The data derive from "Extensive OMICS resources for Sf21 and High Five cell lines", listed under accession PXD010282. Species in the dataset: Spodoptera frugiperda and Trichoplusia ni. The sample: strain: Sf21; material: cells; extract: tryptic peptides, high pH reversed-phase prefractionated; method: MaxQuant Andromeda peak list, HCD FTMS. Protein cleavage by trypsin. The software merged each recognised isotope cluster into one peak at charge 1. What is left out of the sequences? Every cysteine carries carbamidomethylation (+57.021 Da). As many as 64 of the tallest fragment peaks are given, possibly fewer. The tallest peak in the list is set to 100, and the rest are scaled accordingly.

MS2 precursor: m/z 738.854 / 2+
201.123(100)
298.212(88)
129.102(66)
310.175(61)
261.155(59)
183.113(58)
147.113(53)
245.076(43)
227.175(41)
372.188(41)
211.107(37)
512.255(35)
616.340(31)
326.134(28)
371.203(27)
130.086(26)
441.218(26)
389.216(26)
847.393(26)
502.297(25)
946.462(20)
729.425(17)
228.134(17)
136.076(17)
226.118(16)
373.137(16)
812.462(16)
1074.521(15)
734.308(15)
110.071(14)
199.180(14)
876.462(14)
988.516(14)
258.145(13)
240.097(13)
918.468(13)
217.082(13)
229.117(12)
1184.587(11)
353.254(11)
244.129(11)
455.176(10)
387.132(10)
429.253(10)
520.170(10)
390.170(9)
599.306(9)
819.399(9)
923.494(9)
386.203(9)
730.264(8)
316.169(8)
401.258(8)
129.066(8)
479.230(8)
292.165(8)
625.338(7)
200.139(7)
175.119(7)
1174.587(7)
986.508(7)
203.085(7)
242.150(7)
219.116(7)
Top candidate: EVDEQM(ox)LNIQNK (very high, 99%)
Modifications: oxidation on M6; Chemical formula: C60H101N17O24S; Monoisotopic mass: 1475.6926 Da; Explained intensity: 46%; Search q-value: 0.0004
Ions assigned: y1-18 = 129.102 | y1-17 = 130.086 | y1 = 147.113 | a2 = 201.123 | b2-18 = 211.107 | b2 = 229.117 | y2-17 = 244.129 | y2 = 261.155 | b3-18 = 326.134 | y3-18 = 371.203 | y3-17 = 372.188 | internal DEQ = 373.137 | y3 = 389.216 | b4-18 = 455.176 | y4 = 502.297 | internal DEQM(ox) = 520.170 | y5 = 616.340 | y6 = 729.425 | b6-18 = 730.264 | y7-64 = 812.462 | y7 = 876.462 | y10-64 = 1184.587